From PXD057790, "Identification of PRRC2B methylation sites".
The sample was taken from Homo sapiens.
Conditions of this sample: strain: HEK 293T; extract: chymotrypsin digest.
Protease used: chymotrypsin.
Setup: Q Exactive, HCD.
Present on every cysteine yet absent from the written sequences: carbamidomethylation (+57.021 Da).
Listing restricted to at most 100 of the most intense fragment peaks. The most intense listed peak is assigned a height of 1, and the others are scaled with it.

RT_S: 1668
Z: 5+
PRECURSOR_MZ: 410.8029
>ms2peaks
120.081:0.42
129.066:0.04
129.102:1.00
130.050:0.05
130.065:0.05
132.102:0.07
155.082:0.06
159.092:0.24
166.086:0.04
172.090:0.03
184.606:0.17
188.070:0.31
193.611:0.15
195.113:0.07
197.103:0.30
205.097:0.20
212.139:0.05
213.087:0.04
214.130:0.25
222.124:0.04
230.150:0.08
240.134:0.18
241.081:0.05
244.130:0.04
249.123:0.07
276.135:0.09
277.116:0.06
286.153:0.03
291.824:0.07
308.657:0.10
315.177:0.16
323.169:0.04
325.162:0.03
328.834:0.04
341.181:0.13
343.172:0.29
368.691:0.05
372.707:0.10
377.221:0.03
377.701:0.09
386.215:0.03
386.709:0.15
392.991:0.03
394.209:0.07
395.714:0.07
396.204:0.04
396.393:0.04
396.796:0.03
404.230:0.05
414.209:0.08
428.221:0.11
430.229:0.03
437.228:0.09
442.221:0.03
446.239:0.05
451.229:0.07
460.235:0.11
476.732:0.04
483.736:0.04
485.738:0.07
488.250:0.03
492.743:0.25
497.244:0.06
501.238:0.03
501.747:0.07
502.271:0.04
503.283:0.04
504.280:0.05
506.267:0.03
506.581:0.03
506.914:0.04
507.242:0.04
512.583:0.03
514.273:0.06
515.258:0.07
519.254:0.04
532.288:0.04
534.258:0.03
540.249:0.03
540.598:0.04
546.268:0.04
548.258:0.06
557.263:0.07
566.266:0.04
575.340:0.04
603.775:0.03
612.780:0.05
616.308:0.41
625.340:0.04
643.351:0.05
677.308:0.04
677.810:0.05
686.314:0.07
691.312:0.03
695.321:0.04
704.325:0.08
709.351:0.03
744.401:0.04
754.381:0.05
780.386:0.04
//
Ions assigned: {"y1": 205.097, "y2": 276.135, "y3": 404.230, "y4": 519.254, "y5": 616.308, "y5²⁺": 308.657, "y6": 744.401, "y6²⁺": 372.707, "y7²⁺": 437.228, "y7³⁺": 291.824, "y8²⁺": 501.747, "y9²⁺": 566.266, "y11²⁺": 704.325, "y12³⁺": 512.583, "y13³⁺": 546.268, "b2": 214.130, "b3": 343.172, "b3²⁺": 172.090, "b4": 414.209, "b5": 515.258, "b6": 643.351, "b7²⁺": 395.714, "b8²⁺": 460.235, "y7-H2O²⁺": 428.221, "y8-H2O²⁺": 492.743, "y9-H2O²⁺": 557.263, "y11-H2O²⁺": 695.321, "b2-NH3": 197.103, "b3-H2O": 325.162, "b5-H2O": 497.244, "b6-H2O": 625.340, "b7-H2O²⁺": 386.709, "b8-H2O²⁺": 451.229, "a3": 315.177, "a4": 386.215, "internal-TK-H2O": 212.139, "internal-PD": 213.087, "internal-TK": 230.150, "internal-DK": 244.130, "internal-FE-CO": 249.123, "internal-FE": 277.116, "internal-RE": 286.153, "internal-KPD": 341.181, "internal-TKF": 377.221, "internal-EATK": 430.229, "internal-KFEE": 534.258, "F immonium": 120.081, "W immonium": 159.092}
Leading candidate: GREATKFEEEEKPDKAW (99%)
Formula: C90H136N24O31
Precursor mass error: -1.1 ppm
Matched intensity: 56%
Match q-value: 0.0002
Source protein: Protein PRRC2B (PRRC2B, Q5JSZ5)
Residues: 1014-1030
Neutral mass: 2048.978 Da
Order not shown by the fragments: G1-R2